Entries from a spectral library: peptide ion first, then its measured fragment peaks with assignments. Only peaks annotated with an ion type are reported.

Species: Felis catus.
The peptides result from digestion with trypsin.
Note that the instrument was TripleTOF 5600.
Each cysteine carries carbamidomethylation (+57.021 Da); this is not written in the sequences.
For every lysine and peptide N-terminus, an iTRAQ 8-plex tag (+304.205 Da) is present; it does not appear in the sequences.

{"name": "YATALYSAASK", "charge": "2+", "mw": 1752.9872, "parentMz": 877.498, "peak_list": [[305.215, 25, "whole tag"], [440.280, 24, "a1+"], [451.318, 50, "y1+"], [468.271, 100, "b1+"], [538.347, 49, "y2+"], [539.308, 77, "b2+"], [609.387, 27, "y3+"], [640.362, 48, "b3+"], [711.397, 53, "b4+"], [767.463, 41, "y5+"], [824.484, 84, "b5+"], [930.524, 37, "y6+"], [987.542, 37, "b6+"], [1043.590, 25, "y7+"], [1114.632, 28, "y8+"], [1127.613, 20, "b8-H2O+"], [1145.600, 20, "b8+"], [1215.694, 25, "y9+"], [1216.662, 26, "b9+"], [1286.736, 43, "y10+"]]}
Estimated confidence: 0.99